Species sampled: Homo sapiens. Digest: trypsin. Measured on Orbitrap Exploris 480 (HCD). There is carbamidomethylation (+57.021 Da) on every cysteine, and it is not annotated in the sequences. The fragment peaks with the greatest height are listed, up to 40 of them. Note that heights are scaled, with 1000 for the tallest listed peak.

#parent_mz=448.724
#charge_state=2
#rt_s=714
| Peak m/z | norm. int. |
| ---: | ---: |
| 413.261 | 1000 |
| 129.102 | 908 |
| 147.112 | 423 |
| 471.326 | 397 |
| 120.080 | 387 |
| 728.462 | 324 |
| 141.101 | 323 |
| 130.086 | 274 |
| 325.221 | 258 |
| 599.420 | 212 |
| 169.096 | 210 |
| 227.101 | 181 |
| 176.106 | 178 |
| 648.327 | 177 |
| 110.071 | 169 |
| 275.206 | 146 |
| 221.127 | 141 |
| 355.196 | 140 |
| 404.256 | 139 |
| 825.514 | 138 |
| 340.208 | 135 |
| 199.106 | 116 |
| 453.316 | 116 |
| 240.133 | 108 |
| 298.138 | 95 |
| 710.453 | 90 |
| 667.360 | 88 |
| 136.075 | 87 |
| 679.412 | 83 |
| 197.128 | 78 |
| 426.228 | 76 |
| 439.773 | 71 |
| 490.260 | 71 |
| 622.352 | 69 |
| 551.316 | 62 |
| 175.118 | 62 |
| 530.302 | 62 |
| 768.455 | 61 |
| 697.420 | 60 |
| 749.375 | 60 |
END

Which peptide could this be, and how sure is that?
FTSAGQASK
P(correct): 99%

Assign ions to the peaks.
mz,ion
129.102,y1-H2O
147.112,y1
120.080,F immonium
130.086,y1-NH3
648.327,y7
221.127,a2
490.260,y5
749.375,y8

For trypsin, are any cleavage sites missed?
No site was missed.

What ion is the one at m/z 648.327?
Ion y7 is the peak at m/z 648.327: the last 7 residues (SAGQASK), charge 1+.